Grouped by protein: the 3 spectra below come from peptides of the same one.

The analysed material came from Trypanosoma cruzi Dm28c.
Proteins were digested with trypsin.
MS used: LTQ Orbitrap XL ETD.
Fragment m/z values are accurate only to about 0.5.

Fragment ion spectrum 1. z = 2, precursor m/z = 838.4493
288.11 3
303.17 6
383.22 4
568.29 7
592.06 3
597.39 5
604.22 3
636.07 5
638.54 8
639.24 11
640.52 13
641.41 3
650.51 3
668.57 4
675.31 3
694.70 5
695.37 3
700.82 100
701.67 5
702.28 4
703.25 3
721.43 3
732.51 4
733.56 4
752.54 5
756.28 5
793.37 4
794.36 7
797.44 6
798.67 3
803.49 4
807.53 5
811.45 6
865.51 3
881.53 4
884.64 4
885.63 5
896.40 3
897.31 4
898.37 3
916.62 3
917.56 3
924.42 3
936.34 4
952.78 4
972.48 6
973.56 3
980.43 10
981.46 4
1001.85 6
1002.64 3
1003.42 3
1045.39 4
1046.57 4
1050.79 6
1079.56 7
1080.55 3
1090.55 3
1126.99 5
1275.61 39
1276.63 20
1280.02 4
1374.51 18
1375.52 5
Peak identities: 288.11: b3 | 383.22: b4-H2O | 568.29: y5 | 597.39: b6 | 638.54: y12++ | 639.24: y6 | 752.54: y7 | 793.37: b8-H2O | 811.45: b8 | 865.51: y8 | 924.42: b9 | 980.43: y9 | 981.46: y9 M+1 | 1079.56: y10 | 1080.55: y10 M+1 | 1090.55: b11-H2O | 1275.61: y12 | 1276.63: y12 M+1
Matches: {"GETLPVVDLLANGYSK": 0.99}

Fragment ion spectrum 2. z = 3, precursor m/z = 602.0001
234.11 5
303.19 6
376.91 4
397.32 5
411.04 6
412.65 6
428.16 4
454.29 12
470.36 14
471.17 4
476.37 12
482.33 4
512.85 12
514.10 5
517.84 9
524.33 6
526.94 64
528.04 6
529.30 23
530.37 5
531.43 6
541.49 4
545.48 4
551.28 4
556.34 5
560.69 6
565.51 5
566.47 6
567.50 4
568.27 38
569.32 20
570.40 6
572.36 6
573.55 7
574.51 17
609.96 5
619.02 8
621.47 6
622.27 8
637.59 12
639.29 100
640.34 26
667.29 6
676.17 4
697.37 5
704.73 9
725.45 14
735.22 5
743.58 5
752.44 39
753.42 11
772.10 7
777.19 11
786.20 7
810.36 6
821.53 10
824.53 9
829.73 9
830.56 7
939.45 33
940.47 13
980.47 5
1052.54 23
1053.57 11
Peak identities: 234.11: y2 | 397.32: y3 | 412.65: b8++ | 454.29: y4 | 470.36: b9++ | 517.84: b10-H2O++ | 526.94: b10++ | 529.30: b5 | 530.37: b5 M+1 | 551.28: y5-NH3 | 568.27: y5 | 574.51: b11-H2O++ | 619.02: b12++ | 622.27: y6-NH3 | 639.29: y6 | 640.34: y6 M+1 | 704.73: b14++ | 725.45: b7 | 752.44: y7 | 753.42: y7 M+1 | 824.53: b8 | 829.73: b16++ or y16-H2O++ | 939.45: b9 | 940.47: b9 M+1 | 980.47: y9 | 1052.54: b10 | 1053.57: b10 M+1
Matches: {"KGETLPVVDLLANGYSK": 0.99}

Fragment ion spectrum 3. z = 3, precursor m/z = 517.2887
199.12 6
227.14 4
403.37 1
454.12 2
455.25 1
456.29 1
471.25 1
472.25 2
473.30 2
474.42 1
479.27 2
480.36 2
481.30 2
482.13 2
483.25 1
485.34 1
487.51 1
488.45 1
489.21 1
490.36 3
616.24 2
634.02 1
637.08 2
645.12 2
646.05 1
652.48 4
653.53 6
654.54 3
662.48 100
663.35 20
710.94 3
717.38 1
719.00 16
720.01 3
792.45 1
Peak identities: 199.12: a2 | 227.14: b2 | 616.24: y5 | 662.48: y12++ | 719.00: y13++
Matches: {"LLGNGHLQTPC[Carbamidomethyl]IVK": 0.99}

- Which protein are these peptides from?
  Large ribosomal subunit protein uL15 (C3747_1g654, A0A2V2XMI2).

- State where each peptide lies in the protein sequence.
  KGETLPVVDLLANGYSK (92-108), GETLPVVDLLANGYSK (93-108), LLGNGHLQTPCIVK (109-122).

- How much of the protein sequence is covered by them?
  Together they cover 31 out of 145 residues (21%).